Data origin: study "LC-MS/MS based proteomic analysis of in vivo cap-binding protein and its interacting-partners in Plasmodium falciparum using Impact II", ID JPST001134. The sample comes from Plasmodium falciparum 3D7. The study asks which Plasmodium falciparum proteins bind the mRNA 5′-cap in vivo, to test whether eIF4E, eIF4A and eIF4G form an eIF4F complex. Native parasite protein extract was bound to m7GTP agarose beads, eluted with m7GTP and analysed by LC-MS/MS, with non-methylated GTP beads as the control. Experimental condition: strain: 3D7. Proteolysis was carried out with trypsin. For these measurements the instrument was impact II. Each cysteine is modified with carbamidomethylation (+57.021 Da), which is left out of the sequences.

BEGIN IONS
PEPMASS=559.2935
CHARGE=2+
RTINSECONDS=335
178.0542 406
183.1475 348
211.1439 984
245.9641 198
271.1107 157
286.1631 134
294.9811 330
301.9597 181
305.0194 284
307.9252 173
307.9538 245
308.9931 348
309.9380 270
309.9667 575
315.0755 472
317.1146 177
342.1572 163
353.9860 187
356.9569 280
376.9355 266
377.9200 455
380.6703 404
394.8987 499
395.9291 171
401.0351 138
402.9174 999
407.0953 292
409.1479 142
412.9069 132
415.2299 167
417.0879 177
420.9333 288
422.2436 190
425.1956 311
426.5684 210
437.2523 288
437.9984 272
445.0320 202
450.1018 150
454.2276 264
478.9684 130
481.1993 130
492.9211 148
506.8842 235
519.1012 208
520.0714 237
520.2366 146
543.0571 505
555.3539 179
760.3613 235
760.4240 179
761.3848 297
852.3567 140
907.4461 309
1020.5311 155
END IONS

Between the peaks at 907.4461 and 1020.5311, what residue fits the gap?
The gap amounts to 113.0850; the matching residue is leucine or isoleucine (L/I) at residue mass 113.0841.

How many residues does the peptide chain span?
Peptide length = 9 residues.

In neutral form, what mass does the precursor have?
Computed: 1116.572 Da. Method: (m/z − 1.00728) × 2.

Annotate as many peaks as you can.
- 437.2523: y(3) +YVR
- 907.4461: y(7)
- 454.2276: y(7)++
- 1020.5311: y(8) +L
- 211.1439: b(2) +PL
- 415.2299: b(4) +FG
- 183.1475: a(2)

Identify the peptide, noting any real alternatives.
PLFGEHYVR
Estimated probability: 0.98

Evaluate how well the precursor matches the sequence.
By calculation the m/z is 559.2931, which means an error of +0.7 ppm.

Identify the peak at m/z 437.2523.
m/z 437.2523: y(3), the last 3 residues (YVR), charge 1+.

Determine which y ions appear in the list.
y3, y7 and y8.